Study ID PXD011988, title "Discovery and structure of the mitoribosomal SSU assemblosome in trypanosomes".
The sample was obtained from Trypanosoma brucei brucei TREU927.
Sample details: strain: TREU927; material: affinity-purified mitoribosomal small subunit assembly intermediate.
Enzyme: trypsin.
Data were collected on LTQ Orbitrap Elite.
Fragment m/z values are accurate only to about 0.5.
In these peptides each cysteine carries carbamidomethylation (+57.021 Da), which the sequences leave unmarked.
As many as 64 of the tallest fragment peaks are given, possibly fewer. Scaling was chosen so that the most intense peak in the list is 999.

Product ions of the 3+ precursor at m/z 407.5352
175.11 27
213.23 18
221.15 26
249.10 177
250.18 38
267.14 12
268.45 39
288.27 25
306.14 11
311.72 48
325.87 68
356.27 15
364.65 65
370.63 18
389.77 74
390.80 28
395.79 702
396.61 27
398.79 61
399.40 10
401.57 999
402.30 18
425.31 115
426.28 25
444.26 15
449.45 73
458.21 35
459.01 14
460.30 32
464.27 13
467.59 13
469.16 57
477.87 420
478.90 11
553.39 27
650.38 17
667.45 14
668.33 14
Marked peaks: 175.11: y1; 288.27: y2; 425.31: y3; 553.39: y4; 449.45: y7++; 477.87: y8++; 668.33: b6; 249.10: b2-H2O; 458.21: b8-H2O++; 401.57: precursor-H2O+++; 426.28: y3 M+1
Proposed peptide: EHGTGWQHLR, 99%
PTMs: none
Formula: C53H77N19O15
Precursor mass error: -0.7 ppm
Share of listed intensity explained: 57%
Organism: Trypanosoma brucei